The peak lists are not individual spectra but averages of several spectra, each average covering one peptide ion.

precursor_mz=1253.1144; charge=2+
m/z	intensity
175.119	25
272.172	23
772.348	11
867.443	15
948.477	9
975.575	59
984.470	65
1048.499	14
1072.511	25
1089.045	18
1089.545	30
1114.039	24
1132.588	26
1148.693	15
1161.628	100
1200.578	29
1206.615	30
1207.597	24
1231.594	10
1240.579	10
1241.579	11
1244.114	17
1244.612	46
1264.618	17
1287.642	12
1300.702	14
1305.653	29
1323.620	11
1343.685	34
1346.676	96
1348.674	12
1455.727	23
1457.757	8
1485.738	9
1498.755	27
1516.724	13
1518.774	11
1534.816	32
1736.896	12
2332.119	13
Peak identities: 175.119: y1 +R; 1305.653: y11; 867.443: y15++; 1089.045: y19++; 772.348: b7; 1200.578: b11; 1287.642: y11-H2O; 1240.579: b12-NH3; 1244.114: parent-H2O++; 1244.612: parent-NH3++; 1089.545: y19++ M+1; 1241.579: b12-NH3 M+1
Candidates:
- VNDAKEDVLTDGIQTFPDRTDR [fairly high, 90%]
Formula: C105H169N31O40; Intensity explained: 25%; Order not fixed by the main ion series: V1-D3, A4-D7, V8-D11, G12-D21

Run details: The sample was taken from Escherichia coli. Fragmented by HCD.